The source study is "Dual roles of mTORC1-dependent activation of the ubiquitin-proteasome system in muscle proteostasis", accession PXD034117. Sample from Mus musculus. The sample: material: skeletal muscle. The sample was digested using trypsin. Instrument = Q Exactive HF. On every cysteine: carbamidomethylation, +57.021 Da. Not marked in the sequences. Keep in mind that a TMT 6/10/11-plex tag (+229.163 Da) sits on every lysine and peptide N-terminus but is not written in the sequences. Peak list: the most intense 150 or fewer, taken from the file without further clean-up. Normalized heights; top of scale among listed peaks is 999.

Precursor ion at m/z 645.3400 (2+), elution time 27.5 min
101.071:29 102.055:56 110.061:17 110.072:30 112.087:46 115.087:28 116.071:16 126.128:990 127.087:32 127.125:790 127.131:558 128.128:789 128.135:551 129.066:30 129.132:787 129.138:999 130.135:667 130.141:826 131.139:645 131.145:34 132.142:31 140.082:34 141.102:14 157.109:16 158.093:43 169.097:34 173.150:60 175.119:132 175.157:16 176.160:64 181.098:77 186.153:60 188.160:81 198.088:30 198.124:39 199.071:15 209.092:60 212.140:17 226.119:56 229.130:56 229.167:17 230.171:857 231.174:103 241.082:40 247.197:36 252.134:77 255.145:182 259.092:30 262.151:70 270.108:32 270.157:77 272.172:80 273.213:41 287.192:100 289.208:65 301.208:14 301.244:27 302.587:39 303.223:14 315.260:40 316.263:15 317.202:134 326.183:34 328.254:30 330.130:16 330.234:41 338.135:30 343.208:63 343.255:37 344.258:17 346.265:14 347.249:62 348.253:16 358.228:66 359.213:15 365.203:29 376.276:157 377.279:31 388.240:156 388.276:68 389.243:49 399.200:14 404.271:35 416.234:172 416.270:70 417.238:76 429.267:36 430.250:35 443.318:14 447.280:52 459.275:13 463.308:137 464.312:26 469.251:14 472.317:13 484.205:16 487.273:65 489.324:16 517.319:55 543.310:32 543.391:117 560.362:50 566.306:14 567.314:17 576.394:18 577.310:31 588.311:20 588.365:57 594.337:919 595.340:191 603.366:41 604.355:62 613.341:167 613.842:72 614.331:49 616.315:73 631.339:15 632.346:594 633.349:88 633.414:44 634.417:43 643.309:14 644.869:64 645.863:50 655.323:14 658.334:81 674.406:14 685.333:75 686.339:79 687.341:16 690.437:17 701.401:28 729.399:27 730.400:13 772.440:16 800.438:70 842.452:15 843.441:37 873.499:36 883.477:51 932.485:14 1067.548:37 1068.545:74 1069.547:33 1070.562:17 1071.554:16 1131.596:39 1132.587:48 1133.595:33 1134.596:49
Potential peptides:
- SVTDPAM[Oxidation]APR (0.99)
PTMs: oxidation on M7; Error: +0.5 ppm; Protein: Nascent polypeptide-associated complex subunit alpha, muscle-specific form (Naca, P70670); Protein positions: 588-597; Taxon: Mus musculus; Neutral mass: 1288.665 Da
What each peak is:
129.138 → tag reporter
126.128 → tag reporter
594.337 → y6-CH4SO
230.171 → intact tag
130.141 → tag reporter
127.125 → tag reporter
128.128 → tag reporter
129.132 → tag reporter
130.135 → tag reporter
131.139 → tag reporter
632.346 → b4
127.131 → tag reporter
128.135 → tag reporter
595.340 → y6-CH4SO isotope
255.145 → y2-NH3
613.341 → parent-CH4SO++
317.202 → b1
175.119 → y1
231.174 → intact tag isotope
633.349 → b4 isotope
658.334 → y6
272.172 → y2
613.842 → parent-CH4SO++ isotope
800.438 → b6
416.270 → b2
388.276 → a2
289.208 → a1
343.208 → y3
604.355 → a4
517.319 → b3
883.477 → b7-CH4SO
614.331 → b4-H2O
112.087 → R-NH3 immonium
158.093 → y1-NH3
326.183 → y3-NH3
131.145 → tag reporter
132.142 → tag reporter isotope
701.401 → a5
729.399 → b5
489.324 → a3
772.440 → a6
157.109 → y1-H2O
730.400 → b5 isotope